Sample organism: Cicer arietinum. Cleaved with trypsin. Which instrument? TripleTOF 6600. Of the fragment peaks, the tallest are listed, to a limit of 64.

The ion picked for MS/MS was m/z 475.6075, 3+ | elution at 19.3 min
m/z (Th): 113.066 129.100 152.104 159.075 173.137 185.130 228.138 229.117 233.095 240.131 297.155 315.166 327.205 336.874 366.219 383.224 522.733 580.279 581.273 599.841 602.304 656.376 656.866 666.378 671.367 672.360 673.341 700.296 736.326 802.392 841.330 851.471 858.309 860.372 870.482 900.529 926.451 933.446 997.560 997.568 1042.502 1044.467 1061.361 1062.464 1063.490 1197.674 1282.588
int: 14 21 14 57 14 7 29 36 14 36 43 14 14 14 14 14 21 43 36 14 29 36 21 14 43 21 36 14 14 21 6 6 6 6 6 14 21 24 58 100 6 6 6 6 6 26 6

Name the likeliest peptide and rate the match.
INSIPTKPIEGQK - 98%

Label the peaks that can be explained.
y6: 671.367
y8: 900.529
y9: 997.568
y11: 1197.674
y12++: 656.376
b2: 228.138
b3: 315.166
b3-H2O: 297.155
int PTK: 327.205
int PTKPIE: 666.378

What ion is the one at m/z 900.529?
The identity of the m/z 900.529 peak is y8: the last 8 residues (TKPIEGQK), charge 1+.

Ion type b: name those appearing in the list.
b2 and b3.

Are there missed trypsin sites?
Zero missed sites.

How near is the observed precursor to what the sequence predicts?
The theoretical value, m/z 475.6084, yields a relative error of -2.0 ppm.